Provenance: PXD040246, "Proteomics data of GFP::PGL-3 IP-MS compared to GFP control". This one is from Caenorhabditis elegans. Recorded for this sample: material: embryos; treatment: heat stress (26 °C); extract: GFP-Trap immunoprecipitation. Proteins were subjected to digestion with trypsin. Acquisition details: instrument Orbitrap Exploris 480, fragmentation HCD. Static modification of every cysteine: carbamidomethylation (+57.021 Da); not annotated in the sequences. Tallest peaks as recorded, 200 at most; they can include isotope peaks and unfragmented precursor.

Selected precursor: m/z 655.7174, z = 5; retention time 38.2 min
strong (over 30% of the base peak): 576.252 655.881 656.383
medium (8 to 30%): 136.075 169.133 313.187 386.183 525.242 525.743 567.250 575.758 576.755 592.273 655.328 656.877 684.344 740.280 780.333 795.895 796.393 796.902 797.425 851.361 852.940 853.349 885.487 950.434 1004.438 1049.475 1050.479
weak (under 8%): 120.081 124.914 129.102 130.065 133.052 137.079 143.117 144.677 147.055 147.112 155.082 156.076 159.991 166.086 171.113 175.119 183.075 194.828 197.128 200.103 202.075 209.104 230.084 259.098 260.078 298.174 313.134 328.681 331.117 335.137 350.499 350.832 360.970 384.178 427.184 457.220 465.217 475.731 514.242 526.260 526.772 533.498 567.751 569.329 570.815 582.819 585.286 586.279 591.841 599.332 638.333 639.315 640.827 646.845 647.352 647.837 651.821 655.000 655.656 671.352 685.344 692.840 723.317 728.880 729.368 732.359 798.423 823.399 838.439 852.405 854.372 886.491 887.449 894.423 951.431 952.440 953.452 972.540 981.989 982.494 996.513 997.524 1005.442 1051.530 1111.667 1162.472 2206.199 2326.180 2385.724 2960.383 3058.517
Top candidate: TFHAQVIIM[+15.9949]NHPGQISNGYTPVLDCHTAH - 50%; else TFHAQVIIMNHP[+15.9949]GQISNGYTPVLDCHTAH - 45%
The peaks do not settle the modification site.
Interpreted peaks (top candidate): 120.081 imm. F; 136.075 imm. Y; 137.079 imm. Y M+1; 156.076 y1; 209.104 y2-H2O; 298.174 internal TPV; 313.134 y5^2; 335.137 internal NGY; 350.499 y9^3; 350.832 y9^3 M+1; 384.178 y10^3; 386.183 b3; 427.184 y7^2; 457.220 b4; 465.217 y4; 525.242 y9^2; 525.743 y9^2 M+1; 575.758 y10^2; 585.286 b5; 684.344 b6; 685.344 b6 M+1; 740.280 y6; 795.895 b14^2; 796.393 b14^2 M+1; 797.425 b7; 798.423 b7 M+1; 853.349 y7; 887.449 b16-NH3^2; 952.440 y8; 953.452 y8 M+1; 1049.475 y9; 1050.479 y9 M+1